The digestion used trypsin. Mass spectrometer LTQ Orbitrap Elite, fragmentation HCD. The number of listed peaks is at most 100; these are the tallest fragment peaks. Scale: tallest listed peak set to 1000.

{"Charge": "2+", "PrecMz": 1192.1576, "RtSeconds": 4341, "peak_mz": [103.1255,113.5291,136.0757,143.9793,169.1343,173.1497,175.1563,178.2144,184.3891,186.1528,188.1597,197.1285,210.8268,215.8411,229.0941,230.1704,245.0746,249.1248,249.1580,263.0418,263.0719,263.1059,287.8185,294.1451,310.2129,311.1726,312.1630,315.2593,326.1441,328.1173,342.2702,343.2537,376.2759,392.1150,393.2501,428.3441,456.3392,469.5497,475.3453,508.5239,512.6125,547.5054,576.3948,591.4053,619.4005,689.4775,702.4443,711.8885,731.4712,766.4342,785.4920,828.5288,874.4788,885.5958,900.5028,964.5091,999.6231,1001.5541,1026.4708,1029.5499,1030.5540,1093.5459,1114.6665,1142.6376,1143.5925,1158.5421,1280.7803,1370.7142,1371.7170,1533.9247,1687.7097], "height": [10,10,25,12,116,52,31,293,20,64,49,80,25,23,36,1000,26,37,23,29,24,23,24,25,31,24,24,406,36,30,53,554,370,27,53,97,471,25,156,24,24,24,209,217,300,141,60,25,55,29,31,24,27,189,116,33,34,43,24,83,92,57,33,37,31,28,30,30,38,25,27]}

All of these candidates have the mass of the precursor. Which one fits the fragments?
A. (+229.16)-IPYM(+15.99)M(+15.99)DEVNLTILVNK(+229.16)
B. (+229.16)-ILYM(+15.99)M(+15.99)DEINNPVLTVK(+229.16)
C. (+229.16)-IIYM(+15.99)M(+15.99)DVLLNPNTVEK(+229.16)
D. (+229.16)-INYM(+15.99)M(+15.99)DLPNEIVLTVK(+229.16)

(B)

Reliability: 99%
Assignments: 136.0757 -> immonium Y | 169.1343 -> int(PV-CO) | 197.1285 -> int(PV) | 229.0941 -> int(NN) | 230.1704 -> intact tag | 245.0746 -> int(DE) | 263.0719 -> int(M(+15.99)D) | 310.2129 -> int(PVL) | 311.1726 -> int(NPV) | 315.2593 -> a1 | 326.1441 -> int(NNP) | 343.2537 -> b1 | 376.2759 -> y1 | 392.1150 -> int(M(+15.99)DE) | 428.3441 -> a2 | 456.3392 -> b2 | 475.3453 -> y2 | 576.3948 -> y3 | 591.4053 -> a3 | 619.4005 -> b3 | 689.4775 -> y4 | 766.4342 -> b4 | 885.5958 -> y6 | 999.6231 -> y7 | 1093.5459 -> b7-CH4SO